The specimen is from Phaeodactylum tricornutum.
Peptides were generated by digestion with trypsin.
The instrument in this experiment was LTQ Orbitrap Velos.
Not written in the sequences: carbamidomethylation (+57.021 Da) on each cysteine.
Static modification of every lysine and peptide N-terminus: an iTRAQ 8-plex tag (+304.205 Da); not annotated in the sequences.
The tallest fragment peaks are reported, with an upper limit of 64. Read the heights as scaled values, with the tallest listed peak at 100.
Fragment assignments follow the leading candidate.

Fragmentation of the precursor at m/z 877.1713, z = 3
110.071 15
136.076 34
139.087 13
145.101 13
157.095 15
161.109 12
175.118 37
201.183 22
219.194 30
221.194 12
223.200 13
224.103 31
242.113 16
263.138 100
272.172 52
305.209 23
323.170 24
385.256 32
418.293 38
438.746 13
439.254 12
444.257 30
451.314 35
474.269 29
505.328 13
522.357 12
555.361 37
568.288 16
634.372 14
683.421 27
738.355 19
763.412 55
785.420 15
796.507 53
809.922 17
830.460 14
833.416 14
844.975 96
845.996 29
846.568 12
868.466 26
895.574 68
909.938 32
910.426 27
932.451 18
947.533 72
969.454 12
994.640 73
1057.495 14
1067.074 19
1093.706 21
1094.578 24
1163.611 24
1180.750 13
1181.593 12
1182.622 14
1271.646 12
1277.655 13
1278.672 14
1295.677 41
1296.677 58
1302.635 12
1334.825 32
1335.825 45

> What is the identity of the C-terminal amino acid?
R (arginine).

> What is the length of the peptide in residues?
Length: 22 residues.

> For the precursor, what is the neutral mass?
2628.492 Da = 3 × (m/z − 1.00728).

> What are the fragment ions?
y(1) 175.118 | y(2) 272.172 | y(3) 385.256 | y(5) 555.361 | y(6) 683.421 | y(7) 796.507 | y(8) 895.574 | y(9) 994.640 | y(10) 1093.706 | y(11) 1180.750 | y(13) 1334.825 | b(2) 505.328 | b(3) 634.372 | b(4) 763.412 | b(6) 947.533 | b(9) 1295.677 | b(9)-H2O 1277.655 | internal PGS-H2O 224.103 | internal PGS 242.113 | b(9) M+1 1296.677 | y(13) M+1 1335.825

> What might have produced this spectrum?
TVEEIAFSNPGSVVVIQGILPR - 99%

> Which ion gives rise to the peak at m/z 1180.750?
m/z 1180.750 is y(11): the last 11 residues (SVVVIQGILPR), charge 1+.